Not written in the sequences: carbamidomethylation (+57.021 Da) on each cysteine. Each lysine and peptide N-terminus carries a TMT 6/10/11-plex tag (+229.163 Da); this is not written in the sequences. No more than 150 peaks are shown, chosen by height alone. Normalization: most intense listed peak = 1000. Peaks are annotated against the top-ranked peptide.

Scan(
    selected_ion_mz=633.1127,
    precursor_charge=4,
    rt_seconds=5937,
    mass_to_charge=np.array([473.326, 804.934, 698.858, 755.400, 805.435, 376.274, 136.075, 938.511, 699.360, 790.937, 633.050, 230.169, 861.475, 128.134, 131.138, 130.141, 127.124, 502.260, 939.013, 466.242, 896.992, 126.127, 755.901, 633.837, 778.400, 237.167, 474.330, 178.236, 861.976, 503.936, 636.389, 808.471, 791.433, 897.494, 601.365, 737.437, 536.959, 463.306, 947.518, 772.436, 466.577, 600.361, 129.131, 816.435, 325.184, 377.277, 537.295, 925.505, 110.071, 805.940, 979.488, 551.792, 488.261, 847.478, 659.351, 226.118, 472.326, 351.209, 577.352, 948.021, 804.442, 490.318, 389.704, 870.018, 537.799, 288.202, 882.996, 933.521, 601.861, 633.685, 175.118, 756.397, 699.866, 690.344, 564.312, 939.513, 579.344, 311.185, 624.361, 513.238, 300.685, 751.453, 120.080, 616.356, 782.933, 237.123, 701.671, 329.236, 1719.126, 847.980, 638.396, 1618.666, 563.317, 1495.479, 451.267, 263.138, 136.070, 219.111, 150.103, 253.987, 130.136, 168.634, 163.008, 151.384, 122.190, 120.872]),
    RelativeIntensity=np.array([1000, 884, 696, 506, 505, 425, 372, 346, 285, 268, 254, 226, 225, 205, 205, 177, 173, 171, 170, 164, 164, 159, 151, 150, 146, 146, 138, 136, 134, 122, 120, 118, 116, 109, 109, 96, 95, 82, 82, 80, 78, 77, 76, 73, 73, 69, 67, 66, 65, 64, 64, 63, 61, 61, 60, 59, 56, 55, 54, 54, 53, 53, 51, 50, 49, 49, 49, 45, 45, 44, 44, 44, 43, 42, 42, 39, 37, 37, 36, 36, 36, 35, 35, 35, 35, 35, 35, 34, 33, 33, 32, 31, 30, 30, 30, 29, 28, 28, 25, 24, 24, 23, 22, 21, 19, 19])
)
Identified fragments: 376.274 y1 +K, 473.326 y2 +P, 237.167 y2 2+, 636.389 y3 +Y, 737.437 y4 +T, 808.471 y5 +A, 564.312 b7 2+, 698.858 b10 2+ +PGD, 466.242 b10 3+, 755.400 b11 2+ +I, 503.936 b11 3+, 804.934 b12 2+ +V, 536.959 b12 3+, 861.475 b13 2+ +I, 896.992 b14 2+ +A, 947.518 b15 2+ +T, 616.356 y9-NH3 2+, 882.996 y14-H2O 2+, 690.344 b10-NH3 2+, 938.511 b15-H2O 2+, 110.071 imm. H, 120.080 imm. F, 136.075 imm. Y, 230.169 cleaved tag, 126.127 tag reporter, 127.124 tag reporter, 128.134 tag reporter, 129.131 tag reporter, 130.136 tag reporter, 130.141 tag reporter, 131.138 tag reporter, 377.277 y1 M+1, 466.577 b10 3+ M+1, 474.330 y2 M+1, 537.295 b12 3+ M+1, 699.360 b10 2+ M+1, 699.866 b10 2+ M+2, 755.901 b11 2+ M+1, 756.397 b11 2+ M+2, 805.435 b12 2+ M+1, 805.940 b12 2+ M+2, 861.976 b13 2+ M+1, 897.494 b14 2+ M+1, 939.013 b15-H2O 2+ M+1, 939.513 b15-H2O 2+ M+2, 948.021 b15 2+ M+1
First choice: IEQFHSRPGDIVIATYPK (firm, 99%)
Mods: only the fixed ones
Calculated mass: 2528.4157 Da
Precursor mass error: +2.4 ppm
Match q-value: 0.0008
Protein match: Sulfotransferase (SULT1B1, M3W895)
Position in protein: 31-48

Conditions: Species of origin: Felis catus. The sample: material: kidney cortex. Digestion: trypsin. Instrument = Orbitrap Fusion Lumos.